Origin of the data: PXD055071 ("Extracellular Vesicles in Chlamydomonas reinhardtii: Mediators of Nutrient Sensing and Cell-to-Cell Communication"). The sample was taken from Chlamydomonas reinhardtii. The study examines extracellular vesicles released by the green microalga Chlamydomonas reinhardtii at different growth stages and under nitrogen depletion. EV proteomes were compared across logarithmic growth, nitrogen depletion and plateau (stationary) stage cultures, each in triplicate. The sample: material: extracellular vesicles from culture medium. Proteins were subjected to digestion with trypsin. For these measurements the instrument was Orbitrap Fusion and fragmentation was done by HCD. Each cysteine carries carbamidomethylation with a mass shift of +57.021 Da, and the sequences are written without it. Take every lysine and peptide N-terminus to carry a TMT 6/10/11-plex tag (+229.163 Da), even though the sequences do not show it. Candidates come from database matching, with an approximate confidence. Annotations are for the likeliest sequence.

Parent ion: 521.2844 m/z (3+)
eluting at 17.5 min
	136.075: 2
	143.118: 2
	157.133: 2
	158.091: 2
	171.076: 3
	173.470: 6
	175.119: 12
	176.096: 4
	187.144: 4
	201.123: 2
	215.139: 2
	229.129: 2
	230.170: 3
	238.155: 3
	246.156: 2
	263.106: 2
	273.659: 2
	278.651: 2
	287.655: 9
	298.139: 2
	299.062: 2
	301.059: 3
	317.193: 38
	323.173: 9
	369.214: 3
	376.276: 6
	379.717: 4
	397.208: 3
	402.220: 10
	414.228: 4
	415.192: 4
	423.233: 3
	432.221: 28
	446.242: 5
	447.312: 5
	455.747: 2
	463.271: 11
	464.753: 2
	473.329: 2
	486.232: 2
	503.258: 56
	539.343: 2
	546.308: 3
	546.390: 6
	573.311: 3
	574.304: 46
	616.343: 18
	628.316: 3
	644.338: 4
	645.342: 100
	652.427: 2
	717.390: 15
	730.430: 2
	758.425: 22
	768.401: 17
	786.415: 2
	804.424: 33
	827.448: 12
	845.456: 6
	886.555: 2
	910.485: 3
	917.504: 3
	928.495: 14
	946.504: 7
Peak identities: 175.119 -> y1, 246.156 -> y2, 317.193 -> y3, 432.221 -> y4, 503.258 -> y5, 616.343 -> y6, 717.390 -> y7, 804.424 -> y8, 917.504 -> y9, 446.242 -> b2, 574.304 -> b3, 645.342 -> b4, 758.425 -> b5, 845.456 -> b6, 946.504 -> b7, 158.091 -> y1-17, 229.129 -> y2-17, 415.192 -> y4-17, 486.232 -> y5-17, 786.415 -> y8-18, 628.316 -> b4-17, 827.448 -> b6-18, 928.495 -> b7-18, 546.308 -> a3, 730.430 -> a5, 187.144 -> int. TL-28, 201.123 -> int. LS, 215.139 -> int. TL, 230.170 -> intact tag
Proposed peptides:
1. DTQALSTLAN[Deamidated]AAR (confident, 99%)
Chemical formula: C62[13C]4H113N18[15N]O24 | Monoisotopic mass: 1560.8310 Da | Backbone bonds with an ion: 11 of 12 | Organism: Chlamydomonas reinhardtii